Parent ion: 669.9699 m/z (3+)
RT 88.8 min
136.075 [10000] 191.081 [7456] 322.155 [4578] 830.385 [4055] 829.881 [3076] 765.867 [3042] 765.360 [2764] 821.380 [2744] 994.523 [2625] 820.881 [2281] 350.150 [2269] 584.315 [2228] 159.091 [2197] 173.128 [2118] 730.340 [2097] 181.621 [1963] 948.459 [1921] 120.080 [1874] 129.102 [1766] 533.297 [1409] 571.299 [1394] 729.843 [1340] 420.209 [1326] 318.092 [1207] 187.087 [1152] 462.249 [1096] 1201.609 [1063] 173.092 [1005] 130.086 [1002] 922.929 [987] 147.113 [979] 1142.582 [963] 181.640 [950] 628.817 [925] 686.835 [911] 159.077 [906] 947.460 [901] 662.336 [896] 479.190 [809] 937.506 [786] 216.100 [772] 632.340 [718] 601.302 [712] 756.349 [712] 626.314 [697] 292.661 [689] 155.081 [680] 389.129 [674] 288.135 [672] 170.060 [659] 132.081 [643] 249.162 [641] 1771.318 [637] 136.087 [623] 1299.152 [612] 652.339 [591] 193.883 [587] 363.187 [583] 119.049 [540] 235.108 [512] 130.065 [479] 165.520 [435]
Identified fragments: 147.113 (y1 +K), 363.187 (y3 +SE), 420.209 (y4 +G), 533.297 (y5 +L), 662.336 (y6 +E), 937.506 (y8 +FK), 994.523 (y9 +G), 571.299 (y10^2+ +F), 628.817 (y11^2+ +D), 729.843 (y13^2+ +SD), 765.360 (y14^2+ +A), 829.881 (y15^2+ +E), 922.929 (y16^2+ +W), 350.150 (b2 +YW), 479.190 (b3 +E), 129.102 (y1-18), 130.086 (y1-17), 173.092 (y3-18^2+), 756.349 (y14-18^2+), 820.881 (y15-18^2+), 322.155 (a2), 159.077 (int AS), 318.092 (int SDD), 389.129 (int ASDD), 120.080 (imm F), 136.075 (imm Y), 159.091 (imm W), 730.340 (y13^2+ iso1), 765.867 (y14^2+ iso1), 821.380 (y15-18^2+ iso1), 830.385 (y15^2+ iso1)
Plausible peptides:
#1 YWEASDDFGFKELGSEK 99%
Mods: none; Chemical formula: C92H126N20O31; Theoretical neutral mass: 2006.8898 Da; Error: -1.0 ppm; Intensity explained: 64%; Backbone bonds with an ion: 13 of 16; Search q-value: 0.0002; Observed mass: 2006.888 Da

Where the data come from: Species of origin: Arabidopsis thaliana. The sample: genotype: DCS3 overexpression (HA tag); treatment: immunoprecipitation bait DCS3 (HA tag). Digestion enzyme: trypsin. Mass spectrometer: Orbitrap Fusion. Fragmentation method: HCD.